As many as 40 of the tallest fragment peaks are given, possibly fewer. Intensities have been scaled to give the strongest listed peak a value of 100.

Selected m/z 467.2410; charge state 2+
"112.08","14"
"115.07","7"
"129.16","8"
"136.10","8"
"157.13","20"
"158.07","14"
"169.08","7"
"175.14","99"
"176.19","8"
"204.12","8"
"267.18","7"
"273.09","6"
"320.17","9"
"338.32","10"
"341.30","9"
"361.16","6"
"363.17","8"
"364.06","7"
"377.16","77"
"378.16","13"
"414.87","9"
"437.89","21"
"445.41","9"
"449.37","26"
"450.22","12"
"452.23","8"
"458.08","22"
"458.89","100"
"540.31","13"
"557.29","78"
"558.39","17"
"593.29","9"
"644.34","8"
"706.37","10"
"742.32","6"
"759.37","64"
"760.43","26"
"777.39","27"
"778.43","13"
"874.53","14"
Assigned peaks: 175.14 [y1] | 557.29 [b5] | 377.16 [y3] | 759.37 [b7] | 777.39 [y7] | 760.43 [b7 M+1] | 458.08 [precursor-H2O(2+)] | 157.13 [y1-H2O] | 558.39 [b5 M+1] | 778.43 [y7 M+1] | 378.16 [y3 M+1] | 540.31 [b5-NH3] | 706.37 [y6] | 341.30 [b3] | 593.29 [y5] | 129.16 [a1] | 644.34 [b6] | 742.32 [b7-NH3] | 273.09 [y2-NH3]
Peptide call: RAITDSDR, 99%
PTMs: none | Formula: C36H64N14O15 | Calculated mass: 932.4676 Da | Precursor error: -0.1 ppm | Explained intensity: 63% | Bond coverage: 6 of 7 | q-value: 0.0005 | Source protein: Tryptophan--tRNA ligase (trpS, B8I1G7) | Organism: Ruminiclostridium cellulolyticum | Neutral mass: 932.467 Da | Stretches of unproven order: T4-D5

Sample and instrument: Recorded for this sample: organism: Ruminiclostridium cellulolyticum + Desulfovibrio vulgaris + Methanospirillum hungatei + Methanosaeta concilii; strain: H10 + Hildenborough + JF-1 + GP6; material: cells (quad-culture cell pellet); medium: modified VM medium with 10 g/L cellulose. Enzyme: trypsin. The peptide ions were fragmented by HCD; the mass spectrometer was LTQ Orbitrap Elite. Fragments were measured at unit resolution, so match them within 0.5 m/z.